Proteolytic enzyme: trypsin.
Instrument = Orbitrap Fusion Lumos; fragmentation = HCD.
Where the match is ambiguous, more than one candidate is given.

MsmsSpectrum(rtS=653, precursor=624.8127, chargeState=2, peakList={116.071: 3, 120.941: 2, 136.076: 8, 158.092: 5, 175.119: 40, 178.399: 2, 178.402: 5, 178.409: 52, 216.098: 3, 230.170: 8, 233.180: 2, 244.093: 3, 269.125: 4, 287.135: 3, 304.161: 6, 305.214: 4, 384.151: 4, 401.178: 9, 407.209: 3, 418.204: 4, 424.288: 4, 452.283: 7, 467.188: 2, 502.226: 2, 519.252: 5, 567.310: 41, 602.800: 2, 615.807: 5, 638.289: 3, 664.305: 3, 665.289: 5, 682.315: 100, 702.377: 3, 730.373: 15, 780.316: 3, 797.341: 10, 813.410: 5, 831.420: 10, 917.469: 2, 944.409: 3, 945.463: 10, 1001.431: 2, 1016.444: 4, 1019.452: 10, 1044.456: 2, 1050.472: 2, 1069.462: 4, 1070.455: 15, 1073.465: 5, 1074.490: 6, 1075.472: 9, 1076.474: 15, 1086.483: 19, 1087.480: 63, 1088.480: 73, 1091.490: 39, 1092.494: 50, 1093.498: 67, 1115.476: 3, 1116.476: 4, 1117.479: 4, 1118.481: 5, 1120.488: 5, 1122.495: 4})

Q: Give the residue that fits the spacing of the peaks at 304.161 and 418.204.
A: The residue mass of asparagine (N) is 114.043, which matches the gap of 114.043.

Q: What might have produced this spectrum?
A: [+304.2071]-FDYTNER
Estimated confidence: 99%
Other contenders: nothing close

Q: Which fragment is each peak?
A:
136.076,imm(Y)
158.092,y1-NH3
175.119,y1
287.135,y2-NH3
304.161,y2
305.214,tag ion
401.178,y3-NH3
418.204,y3
424.288,a1
452.283,b1
502.226,y4-NH3
519.252,y4
567.310,b2
615.807,precursor-H2O++
664.305,y5-H2O
665.289,y5-NH3
682.315,y5
702.377,a3
730.373,b3
780.316,y6-NH3
797.341,y6
813.410,b4-H2O
831.420,b4
917.469,a5
945.463,b5

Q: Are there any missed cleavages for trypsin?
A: No, none.

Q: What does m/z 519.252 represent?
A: You are looking at y4 at m/z 519.252, which corresponds to the last 4 residues (TNER), charge 1+.